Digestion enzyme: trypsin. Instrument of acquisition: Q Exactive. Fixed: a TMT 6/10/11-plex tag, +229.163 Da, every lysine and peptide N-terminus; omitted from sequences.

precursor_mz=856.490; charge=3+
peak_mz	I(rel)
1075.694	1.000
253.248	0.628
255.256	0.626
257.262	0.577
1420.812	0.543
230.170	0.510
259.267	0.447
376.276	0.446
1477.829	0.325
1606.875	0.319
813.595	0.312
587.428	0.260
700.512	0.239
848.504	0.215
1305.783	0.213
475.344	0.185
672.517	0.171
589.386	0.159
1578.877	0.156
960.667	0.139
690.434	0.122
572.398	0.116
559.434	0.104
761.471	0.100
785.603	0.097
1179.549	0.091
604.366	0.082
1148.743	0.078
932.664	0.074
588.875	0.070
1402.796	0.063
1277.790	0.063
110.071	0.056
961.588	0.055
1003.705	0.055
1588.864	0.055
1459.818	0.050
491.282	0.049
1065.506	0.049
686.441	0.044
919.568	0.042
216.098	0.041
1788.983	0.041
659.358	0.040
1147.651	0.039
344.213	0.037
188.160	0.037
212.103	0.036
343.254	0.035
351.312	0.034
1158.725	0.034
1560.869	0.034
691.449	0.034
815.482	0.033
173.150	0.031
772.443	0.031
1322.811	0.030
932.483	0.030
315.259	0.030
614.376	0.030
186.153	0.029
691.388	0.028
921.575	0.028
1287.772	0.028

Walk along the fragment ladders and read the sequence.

The precursor has m/z 856.490 and charge 3+, which gives a neutral mass of 2566.448 Da.

y series (read from the C-terminus; start 19.018, water plus a proton):
y1 376.276: +357.258 = K(+229.16)
y2 475.344: +99.068 = V
y3 589.386: +114.042 = N
y4 690.434: +101.048 = T
y5 761.471: +71.037 = A
y6 848.504: +87.033 = S
y7 961.588: +113.084 = L/I
y 1147.651: +186.063 = a gap consistent with W, or A + D, or E + G
Difference between MH+ and the last y ion: 1419.80 = an unresolved gap

Start at 1.007 (a proton) and follow the b series from the N-terminus:
b1 587.428: +586.421 = K(+229.16) with the terminal +229.16
b2 700.512: +113.084 = L/I
b3 813.595: +113.083 = L/I
b4 960.667: +147.072 = F
b5 1075.694: +115.027 = D
b7 1305.783: +230.089 = a gap consistent with E + T, or M + V
b8 1420.812: +115.029 = D
b9 1477.829: +57.017 = G
b10 1606.875: +129.046 = E

These singly charged ions give only part of the sequence: KLLFD[230.089 Da]DGELSATNVK. Read L as L or I.

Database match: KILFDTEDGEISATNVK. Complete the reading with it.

- TE: calculated 230.090, observed 230.089
Whole peptide: calculated 2566.446 Da, measured 2566.448.

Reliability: high, 99%
Marked peaks: 216.098 is int. TN | 230.170 is intact tag | 376.276 is y1 | 475.344 is y2 | 559.434 is a1 | 587.428 is b1 | 588.875 is b6²⁺ | 589.386 is y3 | 672.517 is a2 | 690.434 is y4 | 700.512 is b2 | 761.471 is y5 | 785.603 is a3 | 813.595 is b3 | 848.504 is y6 | 932.664 is a4 | 960.667 is b4 | 961.588 is y7 | 1075.694 is b5 | 1147.651 is y9 | 1158.725 is b6-H2O | 1277.790 is a7 | 1287.772 is b7-H2O | 1305.783 is b7 | 1402.796 is b8-H2O | 1420.812 is b8 | 1459.818 is b9-H2O | 1477.829 is b9 | 1578.877 is a10 | 1588.864 is b10-H2O | 1606.875 is b10 | 1788.983 is b12-H2O